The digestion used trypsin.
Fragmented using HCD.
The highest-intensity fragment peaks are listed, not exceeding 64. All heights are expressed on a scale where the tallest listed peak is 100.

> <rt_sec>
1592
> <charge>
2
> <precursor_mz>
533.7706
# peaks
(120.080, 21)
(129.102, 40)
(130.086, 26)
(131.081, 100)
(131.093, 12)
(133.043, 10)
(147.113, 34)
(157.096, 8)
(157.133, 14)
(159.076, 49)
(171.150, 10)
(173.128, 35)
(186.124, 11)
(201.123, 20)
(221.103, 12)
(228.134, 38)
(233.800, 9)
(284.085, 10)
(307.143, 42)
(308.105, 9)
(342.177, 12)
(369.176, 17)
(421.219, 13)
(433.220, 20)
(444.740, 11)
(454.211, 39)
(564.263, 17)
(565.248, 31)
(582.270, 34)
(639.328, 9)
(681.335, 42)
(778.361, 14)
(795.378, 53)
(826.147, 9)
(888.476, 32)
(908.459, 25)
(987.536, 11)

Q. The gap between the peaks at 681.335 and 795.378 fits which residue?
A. The spacing of 114.043 matches asparagine (N), whose residue mass is 114.043.

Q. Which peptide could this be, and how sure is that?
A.
* SALNVQFC[Carbamidomethyl]K [99%]

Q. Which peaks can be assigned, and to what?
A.
F immonium 120.080
y1-H2O 129.102
y1-NH3 130.086
a2 131.081
C(cam) immonium 133.043
y1 147.113
b2 159.076
internal-LN 228.134
y2 307.143
internal-FC[Carbamidomethyl] 308.105
internal-NVQ 342.177
b4-NH3 369.176
y3 454.211
y4-H2O 564.263
y4-NH3 565.248
y4 582.270
y5 681.335
y6-NH3 778.361
y6 795.378
y7 908.459